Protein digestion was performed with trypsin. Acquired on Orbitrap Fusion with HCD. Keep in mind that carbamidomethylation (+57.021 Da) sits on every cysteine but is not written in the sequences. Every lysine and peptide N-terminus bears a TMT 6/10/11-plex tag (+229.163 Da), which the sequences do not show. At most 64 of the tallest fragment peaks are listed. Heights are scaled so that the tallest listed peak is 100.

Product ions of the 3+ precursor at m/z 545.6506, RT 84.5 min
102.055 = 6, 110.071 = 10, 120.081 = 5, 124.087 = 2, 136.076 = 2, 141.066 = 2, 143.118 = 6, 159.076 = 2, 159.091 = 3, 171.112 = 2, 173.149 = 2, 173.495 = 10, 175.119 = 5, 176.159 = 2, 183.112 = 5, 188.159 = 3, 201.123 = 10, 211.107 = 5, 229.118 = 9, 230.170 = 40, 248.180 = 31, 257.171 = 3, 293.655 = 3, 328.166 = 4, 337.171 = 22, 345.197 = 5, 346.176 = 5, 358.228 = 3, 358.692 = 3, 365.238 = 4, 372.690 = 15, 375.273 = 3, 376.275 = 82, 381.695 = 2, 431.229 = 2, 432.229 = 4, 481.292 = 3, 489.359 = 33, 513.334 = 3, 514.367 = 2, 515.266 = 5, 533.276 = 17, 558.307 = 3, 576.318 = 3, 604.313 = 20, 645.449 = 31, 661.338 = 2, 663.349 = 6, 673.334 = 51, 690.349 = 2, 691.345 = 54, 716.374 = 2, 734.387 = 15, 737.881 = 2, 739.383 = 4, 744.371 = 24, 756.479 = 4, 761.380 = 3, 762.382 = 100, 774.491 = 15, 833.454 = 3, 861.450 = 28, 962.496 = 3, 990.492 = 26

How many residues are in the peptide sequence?
A total of 12 residues.

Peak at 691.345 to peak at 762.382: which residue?
Gap: 71.037 | Match: alanine (A) | Residue mass: 71.037

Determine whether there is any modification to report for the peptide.
Nope.

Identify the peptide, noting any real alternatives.
DSTASAVEVGLK (0.99)

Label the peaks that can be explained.
376.275 y1; 489.359 y2; 645.449 y4; 774.491 y5; 345.197 b1; 432.229 b2; 533.276 b3; 604.313 b4; 691.345 b5; 762.382 b6; 861.450 b7; 990.492 b8; 756.479 y5-H2O; 515.266 b3-H2O; 673.334 b5-H2O; 744.371 b6-H2O; 576.318 a4; 663.349 a5; 734.387 a6; 833.454 a7; 962.496 a8; 141.066 internal-AS-H2O; 143.118 internal-AV-CO; 159.076 internal-AS; 171.112 internal-AV; 201.123 internal-VE-CO; 211.107 internal-VE-H2O; 229.118 internal-VE; 102.055 Imm-E; 230.170 tag ion